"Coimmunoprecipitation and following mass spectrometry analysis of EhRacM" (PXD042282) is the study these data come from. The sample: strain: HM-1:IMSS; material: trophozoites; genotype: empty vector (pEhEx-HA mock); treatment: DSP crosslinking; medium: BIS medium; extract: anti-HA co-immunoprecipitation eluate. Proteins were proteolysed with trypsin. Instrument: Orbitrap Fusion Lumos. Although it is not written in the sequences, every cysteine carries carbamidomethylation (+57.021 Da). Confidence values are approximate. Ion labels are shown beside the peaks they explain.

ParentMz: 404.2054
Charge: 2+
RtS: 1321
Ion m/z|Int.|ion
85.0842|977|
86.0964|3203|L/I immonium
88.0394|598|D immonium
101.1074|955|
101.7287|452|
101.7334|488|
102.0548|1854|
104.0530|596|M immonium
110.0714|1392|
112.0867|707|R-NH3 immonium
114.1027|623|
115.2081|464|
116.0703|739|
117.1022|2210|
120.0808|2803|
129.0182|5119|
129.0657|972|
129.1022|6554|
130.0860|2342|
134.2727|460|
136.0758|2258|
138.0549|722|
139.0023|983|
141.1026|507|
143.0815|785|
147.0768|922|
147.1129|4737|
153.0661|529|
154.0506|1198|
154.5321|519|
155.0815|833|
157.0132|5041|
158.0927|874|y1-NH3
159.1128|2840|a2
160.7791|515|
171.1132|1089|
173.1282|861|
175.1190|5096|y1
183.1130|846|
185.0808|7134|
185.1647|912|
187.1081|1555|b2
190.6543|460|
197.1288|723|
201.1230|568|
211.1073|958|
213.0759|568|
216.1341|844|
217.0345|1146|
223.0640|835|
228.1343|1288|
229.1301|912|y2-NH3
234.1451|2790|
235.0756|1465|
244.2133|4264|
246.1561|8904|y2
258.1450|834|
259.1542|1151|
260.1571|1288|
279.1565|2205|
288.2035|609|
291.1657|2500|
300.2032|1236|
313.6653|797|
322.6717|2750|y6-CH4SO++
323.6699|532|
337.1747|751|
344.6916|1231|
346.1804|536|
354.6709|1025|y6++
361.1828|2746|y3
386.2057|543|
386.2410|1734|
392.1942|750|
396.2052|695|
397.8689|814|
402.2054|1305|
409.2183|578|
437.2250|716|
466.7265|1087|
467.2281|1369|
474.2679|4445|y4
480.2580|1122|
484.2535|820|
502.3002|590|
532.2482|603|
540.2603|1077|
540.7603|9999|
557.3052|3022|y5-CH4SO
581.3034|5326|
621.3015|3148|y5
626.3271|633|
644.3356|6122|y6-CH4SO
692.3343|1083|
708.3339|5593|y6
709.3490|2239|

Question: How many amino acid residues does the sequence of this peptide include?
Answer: It contains 7 residues.

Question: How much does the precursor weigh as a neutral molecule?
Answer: Neutral mass = 2 × (m/z − 1.00728) = 806.396 Da.

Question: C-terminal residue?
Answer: R = arginine.

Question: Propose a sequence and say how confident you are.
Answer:
1. VSM[+15.9949]IDAR	0.99

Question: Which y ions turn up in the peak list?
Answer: y1, y2, y3, y4, y5 and y6.